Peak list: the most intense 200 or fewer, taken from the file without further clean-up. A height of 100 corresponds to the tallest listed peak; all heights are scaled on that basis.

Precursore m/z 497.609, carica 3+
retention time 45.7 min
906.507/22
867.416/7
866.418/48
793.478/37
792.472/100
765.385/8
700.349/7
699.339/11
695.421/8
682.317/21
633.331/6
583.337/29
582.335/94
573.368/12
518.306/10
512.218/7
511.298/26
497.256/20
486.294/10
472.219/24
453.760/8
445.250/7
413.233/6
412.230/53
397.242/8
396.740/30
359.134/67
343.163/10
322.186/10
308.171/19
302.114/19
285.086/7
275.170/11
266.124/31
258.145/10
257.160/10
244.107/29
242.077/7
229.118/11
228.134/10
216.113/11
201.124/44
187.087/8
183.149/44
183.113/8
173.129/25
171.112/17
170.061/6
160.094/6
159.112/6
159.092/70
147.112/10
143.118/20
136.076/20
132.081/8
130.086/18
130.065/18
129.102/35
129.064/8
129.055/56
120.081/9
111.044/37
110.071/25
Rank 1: IGWDLNPIAVHQK
Chance of being right: 0.99
Also possible: nothing close
Modified residues: none | Molecular formula: C69H107N19O18 | Monoisotopic mass: 1489.8041 Da | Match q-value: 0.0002 | Protein match: Probable ATP-dependent RNA helicase DHR1 (ECM16, Q04217) | Measured neutral mass: 1489.805 Da
Peak assignments:
imm. H: 110.071
y1-H2O: 129.102
y1-NH3: 130.086
a2: 143.118
y1: 147.112
imm. W: 159.092
imm. W M+1: 160.094
b2: 171.112
int(DL-CO): 201.124
int(GW-CO): 216.113
int(LN): 228.134
int(DL): 229.118
int(GW): 244.107
y2-H2O: 257.160
y2-NH3: 258.145
int(HQ): 266.124
y2: 275.170
int(WD): 302.114
int(AVH): 308.171
int(DLN): 343.163
int(GWD): 359.134
y7(2+): 396.740
y7(2+) M+1: 397.242
y3: 412.230
y3 M+1: 413.233
y8-NH3(2+): 445.250
y8(2+): 453.760
b4: 472.219
y4: 511.298
int(PIAVH): 518.306
y5: 582.335
y5 M+1: 583.337
b6-NH3: 682.317
y6: 695.421
b6: 699.339
y7: 792.472
y7 M+1: 793.478
y8: 906.507

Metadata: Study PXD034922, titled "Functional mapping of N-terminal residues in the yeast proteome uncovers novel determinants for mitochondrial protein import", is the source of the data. Taxonomy: Saccharomyces cerevisiae. Conditions of this sample: strain: BY4741; material: cells; genotype: ARD1-protein A tagged; treatment: bait Ard1p (NatA); extract: IgG affinity purification of translating ribosomes (sel-TRAP). Peptides were generated by digestion with trypsin. The peptide ions were fragmented by HCD; the mass spectrometer was Q Exactive.